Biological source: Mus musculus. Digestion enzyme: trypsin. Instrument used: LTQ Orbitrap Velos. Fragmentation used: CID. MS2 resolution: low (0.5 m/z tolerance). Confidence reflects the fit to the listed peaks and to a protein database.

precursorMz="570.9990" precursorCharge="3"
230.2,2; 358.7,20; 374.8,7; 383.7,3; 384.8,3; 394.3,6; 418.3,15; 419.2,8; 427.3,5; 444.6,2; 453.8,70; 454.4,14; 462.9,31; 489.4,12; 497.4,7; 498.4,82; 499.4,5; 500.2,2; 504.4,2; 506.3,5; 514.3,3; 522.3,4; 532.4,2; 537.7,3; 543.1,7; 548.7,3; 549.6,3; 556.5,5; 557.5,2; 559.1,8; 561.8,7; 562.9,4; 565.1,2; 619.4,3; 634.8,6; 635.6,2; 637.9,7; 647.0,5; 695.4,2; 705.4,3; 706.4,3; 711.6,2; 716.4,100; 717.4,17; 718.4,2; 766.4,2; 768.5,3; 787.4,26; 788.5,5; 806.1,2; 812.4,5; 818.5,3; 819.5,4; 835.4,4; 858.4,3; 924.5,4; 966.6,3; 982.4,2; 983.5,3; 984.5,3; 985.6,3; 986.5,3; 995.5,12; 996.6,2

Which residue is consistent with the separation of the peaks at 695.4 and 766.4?
Here the gap is 71.0, a match for alanine (A) with its residue mass of 71.0.

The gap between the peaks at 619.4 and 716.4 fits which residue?
The gap amounts to 97.0; the matching residue is proline (P) at residue mass 97.1.

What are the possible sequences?
[+229.1629]-GPLPTASAAPSLPFR (confidence 99%)

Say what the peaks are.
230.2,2 [unknown]; 358.7,20 [y6 2+]; 374.8,7 [unknown]; 383.7,3 [unknown]; 384.8,3 [unknown]; 394.3,6 [y7 2+]; 418.3,15 [b7-H2O 2+]; 419.2,8 [y3]; 427.3,5 [unknown]; 444.6,2 [unknown]; 453.8,70 [b8-H2O 2+]; 454.4,14 [unknown]; 462.9,31 [b8 2+]; 489.4,12 [b9-H2O 2+]; 497.4,7 [b3]; 498.4,82 [b9 2+]; 499.4,5 [unknown]; 500.2,2 [unknown]; 504.4,2 [unknown]; 506.3,5 [unknown]; 514.3,3 [y4-H2O]; 522.3,4 [unknown]; 532.4,2 [y4]; 537.7,3 [unknown]; 543.1,7 [unknown]; 548.7,3 [unknown]; 549.6,3 [unknown]; 556.5,5 [unknown]; 557.5,2 [unknown]; 559.1,8 [unknown]; 561.8,7 [unknown]; 562.9,4 [unknown]; 565.1,2 [unknown]; 619.4,3 [y5]; 634.8,6 [unknown]; 635.6,2 [unknown]; 637.9,7 [unknown]; 647.0,5 [unknown]; 695.4,2 [b5]; 705.4,3 [unknown]; 706.4,3 [unknown]; 711.6,2 [unknown]; 716.4,100 [y6]; 717.4,17 [y6 isotope]; 718.4,2 [unknown]; 766.4,2 [b6]; 768.5,3 [unknown]; 787.4,26 [y7]; 788.5,5 [y7 isotope]; 806.1,2 [unknown]; 812.4,5 [unknown]; 818.5,3 [unknown]; 819.5,4 [unknown]; 835.4,4 [b7-H2O]; 858.4,3 [y8]; 924.5,4 [b8]; 966.6,3 [unknown]; 982.4,2 [unknown]; 983.5,3 [unknown]; 984.5,3 [unknown]; 985.6,3 [unknown]; 986.5,3 [unknown]; 995.5,12 [b9]; 996.6,2 [b9 isotope]

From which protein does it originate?
C3H1-type domain-containing protein (Zc3h7a, Q3UBH9), residues 307 to 321.

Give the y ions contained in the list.
y3, y4, y5, y6, y7 and y8.

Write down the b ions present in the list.
b3, b5, b6, b8 and b9.

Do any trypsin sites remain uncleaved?
None were missed.